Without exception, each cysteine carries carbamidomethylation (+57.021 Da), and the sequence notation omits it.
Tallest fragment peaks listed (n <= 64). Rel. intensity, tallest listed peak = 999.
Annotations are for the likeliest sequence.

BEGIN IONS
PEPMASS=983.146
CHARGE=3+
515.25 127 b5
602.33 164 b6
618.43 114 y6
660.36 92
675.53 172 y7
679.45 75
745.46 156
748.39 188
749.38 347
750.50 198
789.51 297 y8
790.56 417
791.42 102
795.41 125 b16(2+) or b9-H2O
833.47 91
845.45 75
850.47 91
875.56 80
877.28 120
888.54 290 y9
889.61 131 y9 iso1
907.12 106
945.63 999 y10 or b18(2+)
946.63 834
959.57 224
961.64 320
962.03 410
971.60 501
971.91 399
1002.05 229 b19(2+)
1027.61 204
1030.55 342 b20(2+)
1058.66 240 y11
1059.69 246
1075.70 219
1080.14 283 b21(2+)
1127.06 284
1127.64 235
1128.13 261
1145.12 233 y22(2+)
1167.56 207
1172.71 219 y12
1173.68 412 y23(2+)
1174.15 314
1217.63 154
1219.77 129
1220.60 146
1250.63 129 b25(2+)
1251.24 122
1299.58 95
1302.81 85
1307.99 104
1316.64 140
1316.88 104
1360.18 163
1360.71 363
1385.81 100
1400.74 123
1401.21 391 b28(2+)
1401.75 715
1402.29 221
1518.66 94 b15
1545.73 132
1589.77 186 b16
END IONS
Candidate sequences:
  ADTNLSGPGYANQ[+0.9840]IDAWNLGVNGGLMGIK [40%]
  ADTNLSGPGYAN[+0.9840]QIDAWNLGVNGGLMGIK [35%]
Precursor neutral mass: 2946.416 Da

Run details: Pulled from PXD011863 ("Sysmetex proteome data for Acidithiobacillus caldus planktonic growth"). organism=Acidithiobacillus caldus. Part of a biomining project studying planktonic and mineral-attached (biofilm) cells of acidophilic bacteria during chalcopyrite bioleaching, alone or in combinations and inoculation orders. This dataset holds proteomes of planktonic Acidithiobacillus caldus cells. Experimental condition: material: planktonic cells. Cleavage enzyme: trypsin. Instrument = LTQ Orbitrap Elite. Fragment m/z values are accurate only to about 0.5.